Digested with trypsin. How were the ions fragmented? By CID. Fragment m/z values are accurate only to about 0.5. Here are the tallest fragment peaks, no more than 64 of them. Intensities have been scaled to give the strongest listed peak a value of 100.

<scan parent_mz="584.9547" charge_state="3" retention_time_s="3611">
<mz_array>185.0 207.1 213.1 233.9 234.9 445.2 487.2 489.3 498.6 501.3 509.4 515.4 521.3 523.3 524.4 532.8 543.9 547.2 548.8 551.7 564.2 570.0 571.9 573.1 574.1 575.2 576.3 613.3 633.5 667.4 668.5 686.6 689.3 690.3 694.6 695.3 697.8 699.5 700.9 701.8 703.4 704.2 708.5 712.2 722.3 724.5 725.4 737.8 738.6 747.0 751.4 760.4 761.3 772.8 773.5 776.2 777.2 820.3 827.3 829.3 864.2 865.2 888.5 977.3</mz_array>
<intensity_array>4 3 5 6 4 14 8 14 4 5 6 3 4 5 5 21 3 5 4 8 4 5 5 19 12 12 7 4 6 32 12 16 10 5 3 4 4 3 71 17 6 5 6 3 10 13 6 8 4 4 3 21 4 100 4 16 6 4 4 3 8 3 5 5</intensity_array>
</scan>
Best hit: IFSENICGLSDSPGVSK - firm, 99%
Modifications: none; Monoisotopic mass: 1751.8400 Da; Mass error: +1.3 ppm; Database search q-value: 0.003; Observed mass: 1751.842 Da; Order taken from the database: F2-S3, E4-G8, D11-S12, P13-V15, S16-K17
What each peak is: y2+ 233.9, y9++ 445.2, y5+ 487.2, b9++ 489.3, b10++ 532.8, y7+ 689.3, y7+ isotope 690.3, y14++ 703.4, y15-H2O++ 737.8, b15++ 760.4, y8+ 776.2, y8+ isotope 777.2, y16++ 820.3, b8+ 864.2, b8+ isotope 865.2, b9+ 977.3